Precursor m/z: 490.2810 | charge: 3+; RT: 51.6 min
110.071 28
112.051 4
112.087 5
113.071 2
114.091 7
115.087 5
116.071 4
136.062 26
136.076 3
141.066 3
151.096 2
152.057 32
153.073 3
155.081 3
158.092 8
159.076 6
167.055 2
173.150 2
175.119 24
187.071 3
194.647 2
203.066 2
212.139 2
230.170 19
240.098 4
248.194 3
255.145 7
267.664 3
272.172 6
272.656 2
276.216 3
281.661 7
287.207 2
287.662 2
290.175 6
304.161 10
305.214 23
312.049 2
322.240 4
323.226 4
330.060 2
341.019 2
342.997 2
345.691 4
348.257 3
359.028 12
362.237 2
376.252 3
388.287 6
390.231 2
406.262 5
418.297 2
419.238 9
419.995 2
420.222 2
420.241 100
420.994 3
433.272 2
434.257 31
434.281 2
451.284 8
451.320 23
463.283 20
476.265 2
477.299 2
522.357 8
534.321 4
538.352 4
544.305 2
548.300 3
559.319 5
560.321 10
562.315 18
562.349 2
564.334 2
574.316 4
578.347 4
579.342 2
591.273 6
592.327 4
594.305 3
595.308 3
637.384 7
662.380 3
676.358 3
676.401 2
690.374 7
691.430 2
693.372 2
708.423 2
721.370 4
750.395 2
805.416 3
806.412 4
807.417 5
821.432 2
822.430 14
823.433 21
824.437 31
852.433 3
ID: [TMTpro]-EQQAADAK[TMTpro] - 99%
Modifications: a TMTpro tag on the N-terminus and a TMTpro tag on K8 | Formula: C50[13C]14H107N13[15N]4O21 | Calculated monoisotopic mass: 1467.8179 Da | Share of listed intensity explained: 18% | Protein match: ADP-ribosylation factor GTPase-activating protein 2 (ARFGAP2, Q8N6H7) | Residues whose order the peaks leave open: none
Marked peaks:
m/z 305.214: cleaved tag
m/z 390.231: y(5)++
m/z 406.262: a(1)
m/z 434.257: b(1)
m/z 451.320: y(1)
m/z 522.357: y(2)
m/z 534.321: a(2)
m/z 544.305: b(2)-H2O
m/z 562.315: b(2)
m/z 637.384: y(3)
m/z 662.380: a(3)
m/z 690.374: b(3)
m/z 708.423: y(4)

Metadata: Source organism: Homo sapiens. The enzyme used for digestion was trypsin. For these measurements the instrument was Orbitrap Exploris 480 and fragmentation was done by HCD.